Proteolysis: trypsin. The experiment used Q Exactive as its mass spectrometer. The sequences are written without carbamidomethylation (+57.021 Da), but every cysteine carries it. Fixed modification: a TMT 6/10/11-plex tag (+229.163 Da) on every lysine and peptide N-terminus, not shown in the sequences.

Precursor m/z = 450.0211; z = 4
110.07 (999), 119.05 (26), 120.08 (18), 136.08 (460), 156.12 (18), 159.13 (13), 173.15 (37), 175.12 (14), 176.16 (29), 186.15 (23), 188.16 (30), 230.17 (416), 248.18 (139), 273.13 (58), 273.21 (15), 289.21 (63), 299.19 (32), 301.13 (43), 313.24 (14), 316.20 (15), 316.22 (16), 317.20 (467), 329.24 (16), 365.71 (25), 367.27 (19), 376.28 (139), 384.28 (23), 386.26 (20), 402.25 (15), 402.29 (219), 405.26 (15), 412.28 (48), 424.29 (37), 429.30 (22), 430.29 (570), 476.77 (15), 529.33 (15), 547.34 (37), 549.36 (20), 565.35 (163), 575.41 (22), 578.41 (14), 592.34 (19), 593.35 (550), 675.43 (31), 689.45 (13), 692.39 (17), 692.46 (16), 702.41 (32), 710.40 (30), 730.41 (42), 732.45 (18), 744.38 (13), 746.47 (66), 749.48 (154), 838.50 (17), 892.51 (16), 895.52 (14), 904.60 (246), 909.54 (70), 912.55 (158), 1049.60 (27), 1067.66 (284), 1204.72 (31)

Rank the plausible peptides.
SIYHYGNKK
Probability: 0.99

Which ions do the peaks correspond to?
- y1 +K, 376.28
- y2^2 +K, 367.27
- y3^2 +N, 424.29
- y4 +G, 904.60
- y5 +Y, 1067.66
- y6 +H, 1204.72
- y6^3, 402.25
- b1 +S, 317.20
- b2 +I, 430.29
- b3 +Y, 593.35
- b4 +H, 730.41
- b4^2, 365.71
- b2-H2O, 412.28
- a1, 289.21
- a2, 402.29
- a3, 565.35
- a4, 702.41
- internal YH-CO, 273.13
- internal YH, 301.13
- internal GNK, 529.33
- internal YGNK, 692.39
- imm H, 110.07
- imm Y, 136.08
- intact tag, 230.17